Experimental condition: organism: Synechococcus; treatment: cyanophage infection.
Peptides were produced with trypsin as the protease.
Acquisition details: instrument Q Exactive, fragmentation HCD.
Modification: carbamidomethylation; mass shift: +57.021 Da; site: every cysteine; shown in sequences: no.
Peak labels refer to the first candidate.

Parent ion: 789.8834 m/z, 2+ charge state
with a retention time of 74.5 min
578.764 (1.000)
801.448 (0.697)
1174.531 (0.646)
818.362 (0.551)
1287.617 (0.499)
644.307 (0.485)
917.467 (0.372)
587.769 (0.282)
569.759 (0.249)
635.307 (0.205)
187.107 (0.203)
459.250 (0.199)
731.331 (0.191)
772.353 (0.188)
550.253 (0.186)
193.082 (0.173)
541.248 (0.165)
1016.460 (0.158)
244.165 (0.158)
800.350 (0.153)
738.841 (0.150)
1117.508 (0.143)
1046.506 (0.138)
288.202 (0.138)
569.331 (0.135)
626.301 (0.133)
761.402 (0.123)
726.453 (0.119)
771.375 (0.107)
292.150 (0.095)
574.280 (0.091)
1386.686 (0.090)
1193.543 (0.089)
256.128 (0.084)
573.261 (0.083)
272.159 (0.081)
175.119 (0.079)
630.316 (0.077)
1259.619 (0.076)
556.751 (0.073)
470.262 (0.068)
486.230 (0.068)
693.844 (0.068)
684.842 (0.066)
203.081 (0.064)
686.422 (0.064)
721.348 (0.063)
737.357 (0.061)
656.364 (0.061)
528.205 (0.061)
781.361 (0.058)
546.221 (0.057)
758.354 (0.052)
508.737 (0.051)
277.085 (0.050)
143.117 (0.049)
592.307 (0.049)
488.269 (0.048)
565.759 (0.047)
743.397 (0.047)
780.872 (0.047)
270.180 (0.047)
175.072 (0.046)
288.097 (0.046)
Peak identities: b12-18(2+) 578.764, b12 1174.531, b8 818.362, b13 1287.617, b12(2+) 587.769, b13-18(2+) 635.307, VS internal 187.107, b7 731.331, b11-18(2+) 550.253, y2 193.082, b10 1016.460, b8-18 800.350, b11 1117.508, PTTGLV internal 569.331, y8 761.402, y3 292.150, b14 1386.686, b5 573.261, TGL internal 272.159, a13 1259.619, PTTGL internal 470.262, b4 486.230, b14(2+) 693.844, b14-18(2+) 684.842, b15(2+) 737.357, b10(2+) 508.737, y8-18 743.397, p-18(2+) 780.872, GLV internal 270.180, y2-18 175.072
ID: REEASASSPTTGLVSS
Match confidence: 99%
Modified residues: none
Chemical formula: C63H107N19O28
Calculated monoisotopic mass: 1577.7533 Da
Observed mass: 1577.752 Da